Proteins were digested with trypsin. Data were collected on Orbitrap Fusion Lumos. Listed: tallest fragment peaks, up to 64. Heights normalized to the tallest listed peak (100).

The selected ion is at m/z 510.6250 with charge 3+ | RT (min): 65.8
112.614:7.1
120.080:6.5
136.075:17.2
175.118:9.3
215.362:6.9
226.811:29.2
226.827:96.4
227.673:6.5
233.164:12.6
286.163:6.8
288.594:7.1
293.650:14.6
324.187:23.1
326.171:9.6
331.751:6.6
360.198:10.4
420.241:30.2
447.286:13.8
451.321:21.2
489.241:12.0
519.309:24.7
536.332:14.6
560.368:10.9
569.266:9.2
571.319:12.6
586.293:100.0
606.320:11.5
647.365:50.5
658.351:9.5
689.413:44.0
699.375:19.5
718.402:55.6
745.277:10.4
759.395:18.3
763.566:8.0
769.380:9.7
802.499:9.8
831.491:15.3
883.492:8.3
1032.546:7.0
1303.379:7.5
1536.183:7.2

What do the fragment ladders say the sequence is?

The precursor's neutral mass is 1528.853 Da, given m/z 510.6250 and charge 3+.

y-ion ladder, read starting at the C-terminus, from H2O plus a proton (19.018):
y1 175.118: +156.100 = R
y3 360.198: +185.080 = a gap that fits A + N, or G + Q (order open)
y4 489.241: +129.043 = E
y5 586.293: +97.052 = P
y6 699.375: +113.082 = L/I
y8 883.492: +184.117 = a gap that fits A + L/I (order open)
Subtract the last y ion from the whole peptide (MH+): 646.37 = a gap that fits R + W, after taking off the terminal +304.21 (order open)

The b series goes from the N-terminus, and its starting value is a proton (1.007):
b1 420.241: +419.234 = D with the terminal +304.21
b2 519.309: +99.068 = V
b3 647.365: +128.056 = Q
b4 718.402: +71.037 = A
b5 831.491: +113.089 = L/I

These singly charged ions give only part of the sequence: (+304.21)-DVQALLPE[gap 185.080]R. I and L are not distinguished.

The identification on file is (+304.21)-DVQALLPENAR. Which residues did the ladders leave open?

- NA: calculated 185.080, observed 185.080
Whole peptide: calculated 1528.853 Da, measured 1528.853.

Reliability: secure, 99%
Marked peaks:
ion	m/z
y1	175.118
y5(2+)	293.650
y3	360.198
b1	420.241
y4	489.241
b2	519.309
y5-NH3	569.266
y5	586.293
b3	647.365
y6	699.375
b4	718.402
b5	831.491
y8	883.492